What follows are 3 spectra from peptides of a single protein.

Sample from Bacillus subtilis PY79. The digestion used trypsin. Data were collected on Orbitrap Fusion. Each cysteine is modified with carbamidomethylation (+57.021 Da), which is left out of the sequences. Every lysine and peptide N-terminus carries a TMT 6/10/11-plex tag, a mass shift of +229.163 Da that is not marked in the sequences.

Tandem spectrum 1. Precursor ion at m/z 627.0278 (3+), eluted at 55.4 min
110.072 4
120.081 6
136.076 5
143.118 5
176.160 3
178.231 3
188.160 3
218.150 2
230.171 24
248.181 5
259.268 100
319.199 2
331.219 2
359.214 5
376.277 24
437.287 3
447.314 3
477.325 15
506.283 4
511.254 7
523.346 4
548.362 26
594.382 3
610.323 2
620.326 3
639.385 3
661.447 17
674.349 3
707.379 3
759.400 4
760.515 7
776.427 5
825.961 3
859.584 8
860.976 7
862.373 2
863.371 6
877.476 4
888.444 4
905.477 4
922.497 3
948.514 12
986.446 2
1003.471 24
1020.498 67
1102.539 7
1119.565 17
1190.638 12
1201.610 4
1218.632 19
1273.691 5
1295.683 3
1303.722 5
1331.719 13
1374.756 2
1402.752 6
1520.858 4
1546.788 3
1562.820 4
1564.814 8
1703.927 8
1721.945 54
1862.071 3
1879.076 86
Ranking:
- EFNREDVVIATK - 0.99
Marked peaks: imm(F) (120.081), whole tag (230.171), a1 (331.219), b1 (359.214), y1 (376.277), y2 (477.325), b2 (506.283), y3 (548.362), b3 (620.326), y4 (661.447), b4-NH3 (759.400), y5 (760.515), b4 (776.427), y6 (859.584), a5 (877.476), b5-NH3 (888.444), b5 (905.477), b6-NH3 (1003.471), b6 (1020.498), b7-NH3 (1102.539), b7 (1119.565), a8 (1190.638), b8-NH3 (1201.610), b8 (1218.632), a9 (1303.722), b9 (1331.719), a10 (1374.756), b10 (1402.752), y11 (1520.858), prec (1879.076)

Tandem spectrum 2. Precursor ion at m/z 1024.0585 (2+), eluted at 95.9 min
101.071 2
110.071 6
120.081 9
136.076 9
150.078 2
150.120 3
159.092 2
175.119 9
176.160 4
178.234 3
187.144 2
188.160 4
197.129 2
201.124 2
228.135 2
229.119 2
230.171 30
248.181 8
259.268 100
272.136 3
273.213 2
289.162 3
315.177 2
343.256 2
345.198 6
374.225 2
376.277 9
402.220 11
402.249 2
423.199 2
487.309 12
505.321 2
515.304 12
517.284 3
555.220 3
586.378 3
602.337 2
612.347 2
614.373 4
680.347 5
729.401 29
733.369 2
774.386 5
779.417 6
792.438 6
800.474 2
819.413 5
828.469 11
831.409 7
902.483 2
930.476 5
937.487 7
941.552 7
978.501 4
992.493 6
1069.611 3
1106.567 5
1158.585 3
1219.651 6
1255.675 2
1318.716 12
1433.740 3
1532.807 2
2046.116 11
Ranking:
- DGLVDVLQGEYNLLNR - 0.99
Marked peaks: imm(Q) (101.071), imm(Y) (136.076), y1 (175.119), whole tag (230.171), y2-NH3 (272.136), y2 (289.162), b1 (345.198), a2 (374.225), b2 (402.220), y3 (402.249), a3 (487.309), b3 (515.304), a4 (586.378), y5-NH3 (612.347), b4 (614.373), b5 (729.401), y6 (792.438), a6 (800.474), b6 (828.469), b7 (941.552), y8 (978.501), b8 (1069.611), y9 (1106.567), y10 (1219.651), b10 (1255.675), y11 (1318.716), y12 (1433.740)

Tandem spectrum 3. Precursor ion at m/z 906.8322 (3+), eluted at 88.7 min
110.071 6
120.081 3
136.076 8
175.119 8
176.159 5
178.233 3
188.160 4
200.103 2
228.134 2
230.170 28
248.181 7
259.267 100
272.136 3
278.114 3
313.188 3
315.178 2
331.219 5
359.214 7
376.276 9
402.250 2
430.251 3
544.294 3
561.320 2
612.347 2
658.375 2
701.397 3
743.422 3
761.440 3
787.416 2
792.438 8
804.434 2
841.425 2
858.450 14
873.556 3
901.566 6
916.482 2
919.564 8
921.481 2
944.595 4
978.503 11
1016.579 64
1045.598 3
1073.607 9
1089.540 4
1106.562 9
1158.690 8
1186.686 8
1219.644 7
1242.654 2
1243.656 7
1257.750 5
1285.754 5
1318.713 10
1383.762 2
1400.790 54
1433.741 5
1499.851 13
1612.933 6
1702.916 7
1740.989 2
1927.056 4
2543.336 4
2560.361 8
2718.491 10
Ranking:
- EANKDGLVDVLQGEYNLLNR - 0.99
Marked peaks: imm(Y) (136.076), y1 (175.119), internal NL (228.134), whole tag (230.170), y2-NH3 (272.136), internal YN (278.114), a1 (331.219), b1 (359.214), y3 (402.250), b2 (430.251), b3 (544.294), y5-NH3 (612.347), internal ANKD (658.375), y6 (792.438), y7 (921.481), y8 (978.503), b5 (1016.579), b6 (1073.607), y9-NH3 (1089.540), y9 (1106.562), a7 (1158.690), b7 (1186.686), y10 (1219.644), b8 (1285.754), y11 (1318.713), b9-NH3 (1383.762), b9 (1400.790), y12 (1433.741), b10 (1499.851), b11 (1612.933), y15 (1702.916), b12 (1740.989), b14 (1927.056), prec (2718.491)

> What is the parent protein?
Aldo-keto reductase IolS (iolS, P46336).

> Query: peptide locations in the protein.
EFNREDVVIATK (73-84), EANKDGLVDVLQGEYNLLNR (164-183), DGLVDVLQGEYNLLNR (168-183).

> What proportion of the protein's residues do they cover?
Sequence coverage: 32/310 residues, 10%.